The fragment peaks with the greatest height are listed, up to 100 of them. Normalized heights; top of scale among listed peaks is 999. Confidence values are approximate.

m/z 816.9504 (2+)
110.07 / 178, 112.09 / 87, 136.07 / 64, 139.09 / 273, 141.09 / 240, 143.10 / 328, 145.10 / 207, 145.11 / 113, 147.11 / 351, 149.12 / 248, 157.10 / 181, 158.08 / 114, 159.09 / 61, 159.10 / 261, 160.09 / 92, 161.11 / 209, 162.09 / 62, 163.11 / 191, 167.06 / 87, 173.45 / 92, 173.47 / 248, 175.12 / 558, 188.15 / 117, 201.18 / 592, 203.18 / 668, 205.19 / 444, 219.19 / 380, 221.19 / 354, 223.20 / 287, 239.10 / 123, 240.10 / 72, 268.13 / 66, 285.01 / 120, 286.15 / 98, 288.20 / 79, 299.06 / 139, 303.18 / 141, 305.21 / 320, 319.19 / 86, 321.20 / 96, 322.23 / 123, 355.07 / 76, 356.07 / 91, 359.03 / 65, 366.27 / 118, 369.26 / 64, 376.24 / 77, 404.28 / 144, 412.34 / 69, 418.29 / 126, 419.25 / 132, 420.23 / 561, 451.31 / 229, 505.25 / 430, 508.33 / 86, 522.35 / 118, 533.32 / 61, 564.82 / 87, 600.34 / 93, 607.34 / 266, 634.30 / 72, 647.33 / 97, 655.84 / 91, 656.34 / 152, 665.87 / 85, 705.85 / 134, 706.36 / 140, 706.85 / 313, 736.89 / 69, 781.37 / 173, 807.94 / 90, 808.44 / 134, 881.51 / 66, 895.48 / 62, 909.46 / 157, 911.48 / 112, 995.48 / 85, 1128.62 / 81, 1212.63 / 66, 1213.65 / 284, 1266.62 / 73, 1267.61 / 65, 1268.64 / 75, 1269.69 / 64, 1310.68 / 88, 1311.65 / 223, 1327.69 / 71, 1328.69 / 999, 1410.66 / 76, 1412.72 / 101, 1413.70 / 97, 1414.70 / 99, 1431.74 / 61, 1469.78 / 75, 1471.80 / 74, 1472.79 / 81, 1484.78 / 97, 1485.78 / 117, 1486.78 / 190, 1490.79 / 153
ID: (itraq8)-DK(itraq8)FEAMQR - 99%
Modifications: an iTRAQ 8-plex tag on the N-terminus and an iTRAQ 8-plex tag on K2
Molecular formula: C57[13C]14H117N19[15N]2O20S
Theoretical neutral mass: 1631.8915 Da
Precursor error: -3.2 ppm
Bond coverage: 7 of 7
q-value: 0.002
Peak annotations:
175.12 → y1
303.18 → y2
505.25 → y4
634.30 → y5
781.37 → y6
1213.65 → y7
607.34 → y7++
420.23 → b1
564.82 → b4++
600.34 → b5++
665.87 → b6++
286.15 → y2-NH3
807.94 → parent-H2O++
808.44 → parent-NH3++
112.09 → immonium R-NH3

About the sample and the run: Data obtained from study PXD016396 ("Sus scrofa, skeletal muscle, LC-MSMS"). Sample organism: Sus scrofa domesticus. Sample conditions: run type: fraction series; strain: Duroc x Landrace x Large White crossbred; material: longissimus dorsi skeletal muscle; multiplexed diets: control (1.31% lysine), lysine deficiency (0.83% lysine), lysine rescue, pooled reference; fraction: 12. Digest: trypsin. The instrument was Orbitrap Fusion, and the fragmentation method was HCD.